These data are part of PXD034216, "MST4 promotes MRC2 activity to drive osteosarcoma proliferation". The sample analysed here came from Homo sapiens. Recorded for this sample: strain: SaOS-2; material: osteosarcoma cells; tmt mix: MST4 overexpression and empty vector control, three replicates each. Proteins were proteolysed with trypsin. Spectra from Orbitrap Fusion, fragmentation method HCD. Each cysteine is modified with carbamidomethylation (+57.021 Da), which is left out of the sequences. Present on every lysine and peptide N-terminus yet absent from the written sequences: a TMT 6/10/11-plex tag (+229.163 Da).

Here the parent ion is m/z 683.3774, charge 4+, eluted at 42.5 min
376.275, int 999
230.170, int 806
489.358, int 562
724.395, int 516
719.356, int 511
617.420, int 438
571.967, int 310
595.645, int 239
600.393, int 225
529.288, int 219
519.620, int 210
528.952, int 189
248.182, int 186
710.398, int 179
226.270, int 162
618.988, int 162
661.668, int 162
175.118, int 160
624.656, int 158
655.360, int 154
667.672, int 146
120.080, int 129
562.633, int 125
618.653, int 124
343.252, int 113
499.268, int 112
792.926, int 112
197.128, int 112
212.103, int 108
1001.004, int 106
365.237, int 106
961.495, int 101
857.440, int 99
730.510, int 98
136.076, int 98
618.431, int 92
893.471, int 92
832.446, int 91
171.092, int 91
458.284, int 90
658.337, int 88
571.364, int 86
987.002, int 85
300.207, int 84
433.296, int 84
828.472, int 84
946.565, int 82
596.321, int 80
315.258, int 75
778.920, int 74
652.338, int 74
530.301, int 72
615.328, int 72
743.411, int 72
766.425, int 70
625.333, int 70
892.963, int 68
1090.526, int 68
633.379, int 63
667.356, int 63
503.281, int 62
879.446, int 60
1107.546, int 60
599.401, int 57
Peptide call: LCTDLEEKHEASEIQIK
Estimated confidence: 99%
Modified residues: only the fixed ones
Theoretical neutral mass: 2729.4878 Da
Precursor error: -2.7 ppm
Matched intensity: 63%
Cleavages seen: 15 of 16
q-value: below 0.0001
Source protein: Thyroid receptor-interacting protein 11 (TRIP11, Q15643)
Residues: 74-90
Neutral mass: 2729.480 Da
Order taken from the database: T3-D4
Peak annotations: 230.170 tag ion | 315.258 a1 | 343.252 b1 | 376.275 y1 | 489.358 y2 | 503.281 b2 | 528.952 b9^3 | 529.288 b9^3 isotope | 571.967 b10^3 | 595.645 b11^3 | 600.393 y3-NH3 | 617.420 y3 | 624.656 b12^3 | 667.672 b13^3 | 719.356 b4 | 724.395 b8^2 | 730.510 y4 | 743.411 y15^3 | 792.926 b9^2 | 832.446 b5 | 857.440 b10^2 | 892.963 b11^2 | 893.471 b11^2 isotope | 946.565 y6 | 961.495 b6 | 1001.004 b13^2 | 1090.526 b7